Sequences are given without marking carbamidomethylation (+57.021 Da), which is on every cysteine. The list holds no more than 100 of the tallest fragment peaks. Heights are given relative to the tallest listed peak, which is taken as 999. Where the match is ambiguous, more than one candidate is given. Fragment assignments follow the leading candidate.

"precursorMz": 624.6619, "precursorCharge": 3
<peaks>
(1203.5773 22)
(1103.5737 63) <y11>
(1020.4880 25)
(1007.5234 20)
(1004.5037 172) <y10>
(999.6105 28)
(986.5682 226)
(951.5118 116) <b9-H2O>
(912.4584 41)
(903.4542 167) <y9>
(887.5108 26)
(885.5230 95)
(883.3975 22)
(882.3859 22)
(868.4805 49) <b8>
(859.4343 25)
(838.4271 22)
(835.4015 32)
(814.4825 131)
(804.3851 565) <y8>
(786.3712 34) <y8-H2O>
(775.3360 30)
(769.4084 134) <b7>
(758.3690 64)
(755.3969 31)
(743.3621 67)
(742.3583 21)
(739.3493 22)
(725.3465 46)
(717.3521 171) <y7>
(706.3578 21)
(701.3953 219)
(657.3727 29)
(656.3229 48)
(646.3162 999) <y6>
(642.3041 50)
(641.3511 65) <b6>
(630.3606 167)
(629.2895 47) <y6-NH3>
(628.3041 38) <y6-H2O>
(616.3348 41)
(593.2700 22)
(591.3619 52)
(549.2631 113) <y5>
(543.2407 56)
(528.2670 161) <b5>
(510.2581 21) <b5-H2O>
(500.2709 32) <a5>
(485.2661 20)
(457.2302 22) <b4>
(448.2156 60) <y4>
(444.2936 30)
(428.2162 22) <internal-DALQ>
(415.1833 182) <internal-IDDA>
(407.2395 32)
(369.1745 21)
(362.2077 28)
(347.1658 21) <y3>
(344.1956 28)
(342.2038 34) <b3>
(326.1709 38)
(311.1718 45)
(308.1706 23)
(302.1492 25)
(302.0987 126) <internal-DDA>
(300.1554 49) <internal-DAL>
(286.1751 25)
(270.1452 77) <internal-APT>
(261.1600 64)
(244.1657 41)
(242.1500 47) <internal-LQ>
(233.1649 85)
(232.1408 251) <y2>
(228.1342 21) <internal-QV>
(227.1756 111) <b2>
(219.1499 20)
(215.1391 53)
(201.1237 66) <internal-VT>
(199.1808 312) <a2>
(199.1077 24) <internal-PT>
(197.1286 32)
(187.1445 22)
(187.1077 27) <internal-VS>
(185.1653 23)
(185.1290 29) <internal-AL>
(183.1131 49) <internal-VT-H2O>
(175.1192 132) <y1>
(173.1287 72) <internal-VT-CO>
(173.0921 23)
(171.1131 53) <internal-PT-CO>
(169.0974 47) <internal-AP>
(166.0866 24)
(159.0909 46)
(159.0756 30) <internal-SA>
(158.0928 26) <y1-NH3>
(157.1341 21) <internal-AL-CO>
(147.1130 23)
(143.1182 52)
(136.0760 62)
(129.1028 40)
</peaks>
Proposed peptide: LIDDALQVTVSAPTTDGR
Chance of being right: 99%
Mods: none; Formula: C79H134N22O30; Monoisotopic mass: 1870.9636 Da; Mass error: +0.1 ppm; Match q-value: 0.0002; Protein's organism: Streptomyces rimosus; Precursor neutral mass: 1870.964 Da

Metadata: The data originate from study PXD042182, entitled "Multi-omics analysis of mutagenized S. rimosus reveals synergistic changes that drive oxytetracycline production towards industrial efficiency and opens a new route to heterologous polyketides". The material is from Streptomyces rimosus subsp. rimosus. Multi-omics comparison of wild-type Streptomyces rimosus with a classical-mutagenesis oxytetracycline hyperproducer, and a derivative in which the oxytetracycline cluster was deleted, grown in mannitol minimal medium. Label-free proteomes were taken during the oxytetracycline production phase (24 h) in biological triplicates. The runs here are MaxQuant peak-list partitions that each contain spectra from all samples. Sample conditions: material: cells. Enzyme: trypsin. Run on Q Exactive HF. Fragments with a clear isotope pattern were recalculated as singly charged ions.